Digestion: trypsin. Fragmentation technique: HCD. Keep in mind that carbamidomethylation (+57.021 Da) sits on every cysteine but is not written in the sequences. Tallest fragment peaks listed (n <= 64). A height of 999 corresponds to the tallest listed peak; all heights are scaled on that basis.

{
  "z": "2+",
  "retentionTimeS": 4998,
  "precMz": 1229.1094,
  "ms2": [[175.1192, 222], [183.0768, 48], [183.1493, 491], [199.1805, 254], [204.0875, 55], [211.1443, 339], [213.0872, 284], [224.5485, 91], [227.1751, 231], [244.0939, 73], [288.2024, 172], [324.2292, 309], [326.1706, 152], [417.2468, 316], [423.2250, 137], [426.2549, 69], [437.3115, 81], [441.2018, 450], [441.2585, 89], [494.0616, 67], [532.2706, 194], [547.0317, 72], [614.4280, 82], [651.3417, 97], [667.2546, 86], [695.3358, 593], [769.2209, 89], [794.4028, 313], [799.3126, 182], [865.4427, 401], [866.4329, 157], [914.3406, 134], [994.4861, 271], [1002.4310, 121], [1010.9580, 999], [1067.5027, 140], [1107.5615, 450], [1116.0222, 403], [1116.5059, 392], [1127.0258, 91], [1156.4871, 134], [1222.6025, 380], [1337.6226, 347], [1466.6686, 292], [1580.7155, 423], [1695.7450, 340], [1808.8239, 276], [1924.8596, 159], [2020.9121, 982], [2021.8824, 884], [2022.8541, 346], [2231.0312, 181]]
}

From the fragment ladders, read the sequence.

The neutral mass is 2456.204 Da for the 2+ precursor at m/z 1229.1094.

y series, reading in from the C-terminus, initial value water plus a proton (19.018):
y1 175.1192: +156.1014 = R
y2 288.2024: +113.0832 = L/I
y3 417.2468: +129.0444 = E
y4 532.2706: +115.0238 = D
y5 695.3358: +163.0652 = Y
y6 794.4028: +99.0670 = V
y7 865.4427: +71.0399 = A
y8 994.4861: +129.0434 = E
y9 1107.5615: +113.0754 = L/I
y10 1222.6025: +115.0410 = D
y11 1337.6226: +115.0201 = D
y12 1466.6686: +129.0460 = E
y13 1580.7155: +114.0469 = N
y14 1695.7450: +115.0295 = D
y15 1808.8239: +113.0789 = L/I
y17 2020.9121: +212.0882 = a gap that may be D + P (this step gives no order)
y19 2231.0312: +210.1191 = a gap that may be L/I + P (this step gives no order)
From the final y ion to the whole peptide (MH+): 226.18 = perhaps L/I + L/I

Beginning at a proton (1.007), read the b ions from the N-terminus:
b2 227.1751: +226.1678 = perhaps L/I + L/I
b3 324.2292: +97.0541 = P
b4 437.3115: +113.0823 = L/I

These steps get as far as [226.1678 Da]PL[212.0882 Da]LDNEDDLEAVYDELR, leaving the gaps open. Mass does not tell L from I, so L stands for either.

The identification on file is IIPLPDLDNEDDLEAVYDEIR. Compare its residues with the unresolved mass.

II accounts for the 226.1678 gap (calc. 226.168).
PD accounts for the 212.0882 gap (calc. 212.080).
The whole peptide comes to 2456.196 Da, against 2456.204 measured.

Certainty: 99%
Labelled peaks: y17^2 1010.9580, y17 2020.9121, y5 695.3358, internal-IP-28 183.1493, internal-PDLD 441.2018, y9 1107.5615, y13 1580.7155, y19^2 1116.0222, y7 865.4427, y10 1222.6025, y11 1337.6226, y14 1695.7450, internal-IP 211.1443, y3 417.2468, y6 794.4028, b3 324.2292, y12 1466.6686, internal-PD 213.0872, y15 1808.8239, y8 994.4861, a2 199.1805, b2 227.1751, y1 175.1192, y4 532.2706, y19 2231.0312, y2 288.2024, internal-LPD 326.1706, y18^2 1067.5027, internal-PLPD 423.2250, y17-17^2 1002.4310, b4 437.3115, internal-NE 244.0939